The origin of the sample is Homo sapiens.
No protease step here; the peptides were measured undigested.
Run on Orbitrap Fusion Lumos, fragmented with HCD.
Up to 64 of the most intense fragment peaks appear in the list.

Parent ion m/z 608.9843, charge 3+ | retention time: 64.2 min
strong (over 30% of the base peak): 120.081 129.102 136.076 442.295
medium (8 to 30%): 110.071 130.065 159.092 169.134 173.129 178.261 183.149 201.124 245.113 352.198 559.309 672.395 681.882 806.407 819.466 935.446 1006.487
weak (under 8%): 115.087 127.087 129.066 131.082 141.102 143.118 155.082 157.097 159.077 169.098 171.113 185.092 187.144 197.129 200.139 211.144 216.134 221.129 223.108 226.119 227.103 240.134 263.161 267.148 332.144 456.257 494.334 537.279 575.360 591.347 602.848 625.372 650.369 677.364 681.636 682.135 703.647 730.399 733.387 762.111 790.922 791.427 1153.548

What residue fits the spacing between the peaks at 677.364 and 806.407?
With a residue mass of 129.043, glutamate (E) matches the gap of 129.043.

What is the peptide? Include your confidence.
TIHPLDEEAFLKVSPE (0.99)

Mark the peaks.
m/z 245.113: y2
m/z 332.144: y3
m/z 559.309: y5
m/z 672.395: y6
m/z 819.466: y7
m/z 352.198: b3
m/z 677.364: b6
m/z 806.407: b7
m/z 935.446: b8
m/z 1006.487: b9
m/z 1153.548: b10
m/z 790.922: b14(2+)
m/z 227.103: y2-18
m/z 197.129: b2-18
m/z 187.144: a2
m/z 110.071: immonium H
m/z 120.081: immonium F
m/z 791.427: b14(2+) iso1

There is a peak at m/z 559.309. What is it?
m/z 559.309 represents y5, namely the last 5 residues (KVSPE), charge 1+.

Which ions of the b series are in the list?
b3, b6, b7, b8, b9, b10 and b14.